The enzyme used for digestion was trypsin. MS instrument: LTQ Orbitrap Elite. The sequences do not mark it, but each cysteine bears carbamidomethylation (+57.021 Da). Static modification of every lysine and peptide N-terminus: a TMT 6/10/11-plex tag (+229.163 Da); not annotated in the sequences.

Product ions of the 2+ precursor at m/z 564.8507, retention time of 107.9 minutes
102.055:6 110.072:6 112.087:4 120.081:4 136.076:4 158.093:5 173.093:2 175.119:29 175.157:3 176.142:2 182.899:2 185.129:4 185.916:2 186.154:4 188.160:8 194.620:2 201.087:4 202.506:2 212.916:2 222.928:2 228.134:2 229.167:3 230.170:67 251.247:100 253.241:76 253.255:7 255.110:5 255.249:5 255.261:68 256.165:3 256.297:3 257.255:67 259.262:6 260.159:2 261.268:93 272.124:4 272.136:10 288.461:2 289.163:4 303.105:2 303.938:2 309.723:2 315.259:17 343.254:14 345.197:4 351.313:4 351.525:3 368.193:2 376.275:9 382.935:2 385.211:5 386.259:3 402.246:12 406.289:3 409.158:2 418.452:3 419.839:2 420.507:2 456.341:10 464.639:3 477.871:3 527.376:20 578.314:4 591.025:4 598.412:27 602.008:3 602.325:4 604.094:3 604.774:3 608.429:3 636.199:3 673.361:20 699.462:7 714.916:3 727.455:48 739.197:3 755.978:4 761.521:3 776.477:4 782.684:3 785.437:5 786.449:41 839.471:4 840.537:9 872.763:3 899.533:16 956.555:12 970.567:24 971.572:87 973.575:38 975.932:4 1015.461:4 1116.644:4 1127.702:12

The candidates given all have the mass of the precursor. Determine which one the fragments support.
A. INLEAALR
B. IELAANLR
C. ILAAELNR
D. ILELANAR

Answer: C
b and y ion matches: 3 for A, 5 for B, 12 for C and 5 for D.

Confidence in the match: firm
Explained peaks: 230.170 -> intact tag, 727.455 -> b_5, 786.449 -> y_7, 175.119 -> y_1, 598.412 -> b_4, 527.376 -> b_3, 673.361 -> y_6, 315.259 -> a_1, 343.254 -> b_1, 402.246 -> y_3, 272.136 -> y_2-NH3, 456.341 -> b_2, 840.537 -> b_6, 699.462 -> a_5, 102.055 -> E immonium, 385.211 -> y_7-NH3²⁺, 158.093 -> y_1-NH3, 112.087 -> R-NH3 immonium, 289.163 -> y_2, 602.325 -> y_5, 272.124 -> internal AAE, 256.165 -> internal LAA